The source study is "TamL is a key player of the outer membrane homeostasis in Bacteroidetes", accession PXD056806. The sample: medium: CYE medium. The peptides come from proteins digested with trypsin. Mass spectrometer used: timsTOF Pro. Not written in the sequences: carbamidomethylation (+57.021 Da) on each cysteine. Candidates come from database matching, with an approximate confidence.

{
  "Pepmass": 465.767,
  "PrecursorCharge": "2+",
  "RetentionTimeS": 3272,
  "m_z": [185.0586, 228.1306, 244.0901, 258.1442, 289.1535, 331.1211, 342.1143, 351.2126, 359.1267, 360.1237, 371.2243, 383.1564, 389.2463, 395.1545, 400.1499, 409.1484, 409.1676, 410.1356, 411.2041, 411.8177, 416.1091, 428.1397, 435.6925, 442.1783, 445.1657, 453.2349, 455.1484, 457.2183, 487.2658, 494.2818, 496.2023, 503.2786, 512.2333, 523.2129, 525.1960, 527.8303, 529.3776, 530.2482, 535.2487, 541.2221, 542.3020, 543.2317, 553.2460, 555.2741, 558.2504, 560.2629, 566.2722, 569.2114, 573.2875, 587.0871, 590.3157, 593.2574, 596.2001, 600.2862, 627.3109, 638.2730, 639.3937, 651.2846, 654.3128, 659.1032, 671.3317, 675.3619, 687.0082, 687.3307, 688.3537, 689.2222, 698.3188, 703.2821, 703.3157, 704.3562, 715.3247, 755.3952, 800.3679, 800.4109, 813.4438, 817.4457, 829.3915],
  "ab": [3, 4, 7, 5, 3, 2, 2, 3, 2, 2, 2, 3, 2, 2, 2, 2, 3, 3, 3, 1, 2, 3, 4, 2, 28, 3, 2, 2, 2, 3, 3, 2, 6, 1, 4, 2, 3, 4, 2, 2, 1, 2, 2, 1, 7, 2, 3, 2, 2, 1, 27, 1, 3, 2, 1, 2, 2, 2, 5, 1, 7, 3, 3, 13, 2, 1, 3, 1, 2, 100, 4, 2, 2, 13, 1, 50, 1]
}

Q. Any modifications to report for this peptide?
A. Nope.

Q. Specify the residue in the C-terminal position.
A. Lysine, written K.

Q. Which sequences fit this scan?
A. ILNSNEIK (0.99)

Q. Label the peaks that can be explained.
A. 389.2463 (y3), 503.2786 (y4), 590.3157 (y5), 704.3562 (y6), 817.4457 (y7), 542.3020 (b5), 671.3317 (b6), 371.2243 (y3-H2O), 573.2875 (y5-NH3), 687.3307 (y6-NH3), 800.4109 (y7-NH3), 654.3128 (b6-NH3), 445.1657 (internal NSNE)